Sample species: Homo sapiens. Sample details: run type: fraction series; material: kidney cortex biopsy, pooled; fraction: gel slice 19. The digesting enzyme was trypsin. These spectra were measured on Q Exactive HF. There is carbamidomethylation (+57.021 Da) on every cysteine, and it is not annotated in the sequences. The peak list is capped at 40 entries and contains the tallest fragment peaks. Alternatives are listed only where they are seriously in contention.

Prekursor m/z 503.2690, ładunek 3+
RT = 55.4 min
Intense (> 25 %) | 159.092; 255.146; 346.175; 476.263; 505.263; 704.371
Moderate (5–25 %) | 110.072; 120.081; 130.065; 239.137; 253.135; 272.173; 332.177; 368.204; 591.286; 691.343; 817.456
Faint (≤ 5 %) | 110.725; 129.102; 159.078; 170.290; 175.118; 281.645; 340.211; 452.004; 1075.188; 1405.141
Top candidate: (+26)-RGQHWLLDGFPR
Probability correct: 85%
Theoretical neutral mass: 1506.7844 Da
Explained intensity: 88%
Cleavages seen: 8 of 11
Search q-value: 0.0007
From protein: Adenylate kinase 4, mitochondrial (AK4, P27144)
Position in protein: 81-92
Measured neutral mass: 1506.785 Da
Residues the ladder does not order: R1-Q3, G9-F10
Interpreted peaks: 110.072 imm(H), 120.081 imm(F), 159.092 imm(W), 175.118 y1, 253.135 b4++, 255.146 y2-NH3, 272.173 y2, 340.211 a3, 346.175 b5++, 368.204 b3, 476.263 y4, 505.263 b4, 591.286 y5, 691.343 b5, 704.371 y6, 817.456 y7